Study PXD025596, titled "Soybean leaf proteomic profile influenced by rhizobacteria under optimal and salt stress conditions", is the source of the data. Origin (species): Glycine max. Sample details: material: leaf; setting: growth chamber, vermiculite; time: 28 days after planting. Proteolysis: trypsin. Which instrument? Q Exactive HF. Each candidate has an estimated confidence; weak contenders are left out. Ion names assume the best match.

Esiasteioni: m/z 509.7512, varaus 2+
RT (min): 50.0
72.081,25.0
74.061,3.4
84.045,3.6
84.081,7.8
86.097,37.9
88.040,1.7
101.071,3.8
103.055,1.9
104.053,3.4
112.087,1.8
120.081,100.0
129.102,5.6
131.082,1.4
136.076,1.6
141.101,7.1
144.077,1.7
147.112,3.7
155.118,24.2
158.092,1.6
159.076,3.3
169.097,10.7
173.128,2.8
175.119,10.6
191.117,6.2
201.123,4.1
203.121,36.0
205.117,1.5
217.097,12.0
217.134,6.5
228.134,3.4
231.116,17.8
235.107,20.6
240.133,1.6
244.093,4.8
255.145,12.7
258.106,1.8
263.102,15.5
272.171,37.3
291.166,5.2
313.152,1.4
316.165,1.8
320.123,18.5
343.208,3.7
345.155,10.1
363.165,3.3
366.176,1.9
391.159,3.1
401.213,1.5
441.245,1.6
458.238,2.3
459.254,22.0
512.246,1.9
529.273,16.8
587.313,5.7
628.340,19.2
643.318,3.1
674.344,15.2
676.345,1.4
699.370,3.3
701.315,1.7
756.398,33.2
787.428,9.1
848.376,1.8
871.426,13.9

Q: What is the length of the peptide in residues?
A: Length: 9 residues.

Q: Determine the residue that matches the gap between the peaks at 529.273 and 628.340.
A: Gap of 99.067 observed, consistent with residue mass 99.068 for valine (V).

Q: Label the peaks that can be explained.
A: y1 (175.119), y2 (272.171), y3 (401.213), y4 (529.273), y5 (628.340), y6 (699.370), y7 (756.398), y8 (871.426), b2 (263.102), b3 (320.123), b4 (391.159), y1-NH3 (158.092), y2-NH3 (255.145), y4-NH3 (512.246), a2 (235.107), a4 (363.165), internal-VQ (228.134), internal-DGA (244.093), internal-QE (258.106), imm. V (72.081), imm. E-H2O (84.045), imm. D (88.040), imm. Q (101.071), imm. R-NH3 (112.087), imm. F (120.081)

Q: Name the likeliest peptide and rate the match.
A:
1. FDGAVQEPR | 99%
Likely co-fragmented peptide: VMISGAPASGK, 2+, precursor 509.27. Ions: y1 (147.112), b2 (231.116), y3 (291.166), y5 (459.254), y7 (587.313), y8 (674.344), y9 (787.428)